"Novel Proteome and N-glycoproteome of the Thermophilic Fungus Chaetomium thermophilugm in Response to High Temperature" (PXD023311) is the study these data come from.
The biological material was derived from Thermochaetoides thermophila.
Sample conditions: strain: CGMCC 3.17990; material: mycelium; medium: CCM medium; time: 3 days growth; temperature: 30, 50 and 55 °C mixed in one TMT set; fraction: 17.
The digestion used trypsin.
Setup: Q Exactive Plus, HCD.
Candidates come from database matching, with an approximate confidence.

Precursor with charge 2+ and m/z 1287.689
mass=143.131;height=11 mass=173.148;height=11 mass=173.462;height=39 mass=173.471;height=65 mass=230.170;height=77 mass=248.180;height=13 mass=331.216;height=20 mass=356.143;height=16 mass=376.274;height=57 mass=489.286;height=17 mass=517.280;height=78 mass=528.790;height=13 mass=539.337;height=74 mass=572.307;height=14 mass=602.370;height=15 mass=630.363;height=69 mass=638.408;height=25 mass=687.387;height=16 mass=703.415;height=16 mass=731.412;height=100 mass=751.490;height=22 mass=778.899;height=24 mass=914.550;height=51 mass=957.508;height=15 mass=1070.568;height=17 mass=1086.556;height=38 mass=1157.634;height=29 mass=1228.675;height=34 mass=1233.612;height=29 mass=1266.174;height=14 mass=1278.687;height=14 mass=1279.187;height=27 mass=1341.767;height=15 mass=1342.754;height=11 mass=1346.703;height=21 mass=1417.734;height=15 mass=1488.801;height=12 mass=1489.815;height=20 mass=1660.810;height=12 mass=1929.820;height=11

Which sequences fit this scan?
[TMT6plex]-TGEITPEEFLAAGDYLVYK[TMT6plex]
Est. probability: 99%

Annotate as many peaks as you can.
[(230.170, "tag ion"), (331.216, "b1"), (356.143, "internal PEE"), (376.274, "y1"), (489.286, "a3"), (517.280, "b3"), (539.337, "y2"), (602.370, "a4"), (630.363, "b4"), (638.408, "y3"), (703.415, "a5"), (731.412, "b5"), (751.490, "y4"), (914.550, "y5"), (957.508, "b7"), (1086.556, "b8"), (1157.634, "y8"), (1228.675, "y9"), (1233.612, "b9"), (1278.687, "precursor-H2O++"), (1279.187, "precursor-NH3++"), (1341.767, "y10"), (1346.703, "b10"), (1417.734, "b11"), (1660.810, "b14")]

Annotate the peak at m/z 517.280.
That's b3 at m/z 517.280, in other words the first 3 residues (TGE), charge 1+.